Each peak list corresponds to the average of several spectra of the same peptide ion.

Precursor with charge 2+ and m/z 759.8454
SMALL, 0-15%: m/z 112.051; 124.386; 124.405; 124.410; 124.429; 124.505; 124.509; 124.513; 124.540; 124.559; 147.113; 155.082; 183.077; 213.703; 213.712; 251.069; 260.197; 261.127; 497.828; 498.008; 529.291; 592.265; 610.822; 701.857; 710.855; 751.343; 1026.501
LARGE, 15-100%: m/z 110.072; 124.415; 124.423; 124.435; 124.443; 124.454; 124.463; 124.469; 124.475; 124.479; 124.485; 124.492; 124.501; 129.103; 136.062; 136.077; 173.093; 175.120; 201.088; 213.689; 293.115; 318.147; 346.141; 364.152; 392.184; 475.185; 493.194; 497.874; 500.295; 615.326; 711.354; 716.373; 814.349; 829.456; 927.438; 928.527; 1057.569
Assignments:
175.120	y1
814.349	y6
927.438	y7
1026.501	y8
201.088	b2
364.152	b3
493.194	b4
592.265	b5
500.295	y4-H3PO4
615.326	y5-H3PO4
716.373	y6-H3PO4
829.456	y7-H3PO4
928.527	y8-H3PO4
1057.569	y9-H3PO4
529.291	y9-H3PO4²⁺
610.822	y10-H3PO4²⁺
183.077	b2-H2O
346.141	b3-H2O
475.185	b4-H2O
173.093	a2
710.855	prec-H3PO4²⁺
751.343	prec-NH3²⁺
392.184	YEV internal
136.077	immonium Y
711.354	prec-H3PO4²⁺ iso1
Rank 1: EAYEVLTDS[Phospho]QKR [confident, 98%]
Mods: phosphorylation on S9 | Elemental formula: C61H100N17O26P | Monoisotopic mass: 1517.6763 Da | Intensity explained: 42% | Backbone bonds with an ion: 6 of 11 | Source protein: Chaperone protein DnaJ (dnaJ, P08622) | Taxon: Escherichia coli

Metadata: Taxonomy: Escherichia coli. Fragmentation type: HCD.